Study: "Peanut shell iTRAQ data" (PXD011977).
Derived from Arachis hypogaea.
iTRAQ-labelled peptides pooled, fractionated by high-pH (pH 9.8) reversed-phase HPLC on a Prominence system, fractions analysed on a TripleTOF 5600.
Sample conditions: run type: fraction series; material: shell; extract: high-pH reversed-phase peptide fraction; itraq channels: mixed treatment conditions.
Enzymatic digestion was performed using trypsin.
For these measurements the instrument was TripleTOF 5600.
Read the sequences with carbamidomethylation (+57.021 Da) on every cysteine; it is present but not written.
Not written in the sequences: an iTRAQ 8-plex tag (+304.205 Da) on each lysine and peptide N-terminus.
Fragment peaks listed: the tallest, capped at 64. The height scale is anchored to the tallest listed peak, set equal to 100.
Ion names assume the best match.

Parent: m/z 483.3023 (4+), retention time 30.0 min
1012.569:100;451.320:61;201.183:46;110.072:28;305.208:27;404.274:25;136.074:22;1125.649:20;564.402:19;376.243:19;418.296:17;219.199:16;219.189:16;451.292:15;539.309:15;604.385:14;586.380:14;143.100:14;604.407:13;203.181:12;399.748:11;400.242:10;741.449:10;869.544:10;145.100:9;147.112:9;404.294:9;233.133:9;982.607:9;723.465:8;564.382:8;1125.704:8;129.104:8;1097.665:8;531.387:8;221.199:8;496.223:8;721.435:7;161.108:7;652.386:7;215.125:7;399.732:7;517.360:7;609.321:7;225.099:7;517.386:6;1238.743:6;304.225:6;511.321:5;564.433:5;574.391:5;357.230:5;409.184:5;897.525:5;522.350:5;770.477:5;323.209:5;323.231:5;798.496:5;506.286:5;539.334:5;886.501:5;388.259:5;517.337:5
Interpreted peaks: 1012.569 b7, 451.320 y1, 110.072 immonium H, 404.274 b1, 1125.649 b8, 564.402 y2, 586.380 b3-H2O, 604.407 b3, 399.748 b5++, 741.449 b4, 1097.665 a8, 517.360 b2, 1238.743 b9, 409.184 internal-HGVD, 517.337 y6++
Peptide: VISHGVDLLQLK, near certain, 99%
Modified residues: only the fixed ones
Precursor mass error: -3.7 ppm
Matched intensity: 40%
Cleavages seen: 11 of 11
Neutral mass: 1929.180 Da